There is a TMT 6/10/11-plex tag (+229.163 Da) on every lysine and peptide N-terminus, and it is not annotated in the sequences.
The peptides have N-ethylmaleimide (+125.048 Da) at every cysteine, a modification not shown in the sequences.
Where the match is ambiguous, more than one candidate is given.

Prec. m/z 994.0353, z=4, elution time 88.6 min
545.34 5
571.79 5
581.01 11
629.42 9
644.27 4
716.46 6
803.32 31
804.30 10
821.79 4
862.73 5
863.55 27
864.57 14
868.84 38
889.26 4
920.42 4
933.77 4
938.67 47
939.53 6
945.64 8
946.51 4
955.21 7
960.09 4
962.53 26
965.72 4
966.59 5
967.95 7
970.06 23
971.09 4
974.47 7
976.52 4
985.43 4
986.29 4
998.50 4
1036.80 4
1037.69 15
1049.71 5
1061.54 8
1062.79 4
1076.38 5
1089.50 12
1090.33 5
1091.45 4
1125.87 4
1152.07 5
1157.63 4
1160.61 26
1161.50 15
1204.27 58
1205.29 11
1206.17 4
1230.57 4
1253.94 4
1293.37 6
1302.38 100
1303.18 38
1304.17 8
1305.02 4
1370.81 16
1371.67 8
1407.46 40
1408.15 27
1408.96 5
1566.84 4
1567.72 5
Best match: VTGTQFPEAPLPVPCNPNDVSHGYVTVKPGIR
Confidence: high
Mods: only the fixed ones
Precursor error: +3.7 ppm
Protein: Bifunctional epoxide hydrolase 2 (Ephx2, P34914)
Position in protein: 216-247
Fragment assignments:
1302.38,y21++
1204.27,y19++
938.67,y23+++
1407.46,y23++
868.84,y21+++
803.32,y19+++
863.55,b6
1160.61,b9
962.53,y24+++
1370.81,b11
1161.50,b9 M+1
1037.69,y26+++
864.57,b6 M+1
1089.50,b8
581.01,b9++
629.42,b10++
1061.54,a8
1371.67,b11 M+1
716.46,b5
1090.33,b8 M+1
1566.84,b13
1253.94,y20++

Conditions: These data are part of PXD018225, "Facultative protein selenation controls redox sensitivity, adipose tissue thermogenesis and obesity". The biological source of the sample is Mus musculus. The proteins were cleaved with trypsin. Tandem mass spectra were obtained on LTQ Orbitrap Velos by means of CID fragmentation. Fragment tolerance: 0.5 m/z.